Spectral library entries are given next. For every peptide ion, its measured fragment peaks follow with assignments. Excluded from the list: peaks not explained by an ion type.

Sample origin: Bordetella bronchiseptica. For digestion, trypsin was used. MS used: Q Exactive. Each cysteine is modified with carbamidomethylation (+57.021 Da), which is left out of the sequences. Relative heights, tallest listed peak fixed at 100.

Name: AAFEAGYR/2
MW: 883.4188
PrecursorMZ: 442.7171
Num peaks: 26
102.056 2 imm. E
112.087 2 imm. R-NH3
115.087 20 a2
120.081 100 imm. F
136.076 10 imm. Y
143.082 9 b2
158.093 5 y1-NH3
175.119 10 y1
183.077 1 int. EA-H2O
191.118 6 int. AF-CO
201.087 1 int. EA
219.113 2 int. AF
249.124 13 int. FE-CO
277.119 8 int. FE
290.149 2 b3
321.156 3 y2-NH3
338.183 1 y2
348.156 2 int. AFE
378.176 4 y3-NH3
395.204 10 y3
449.217 4 y4-NH3
466.242 36 y4
577.275 6 y5-H2O
595.284 26 y5
742.351 17 y6
813.386 3 y7
Match probability: 99%

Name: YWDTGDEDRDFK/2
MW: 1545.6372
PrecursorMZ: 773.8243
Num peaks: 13
120.081 17 imm. F
129.102 42 y1-H2O
130.087 12 y1-NH3
136.076 100 imm. Y
147.113 20 y1
159.091 40 imm. W
294.180 23 y2
322.155 37 a2
680.337 8 y5
809.376 12 y6
981.430 16 y8
1082.482 16 y9
1197.500 34 y10
Match probability: 99%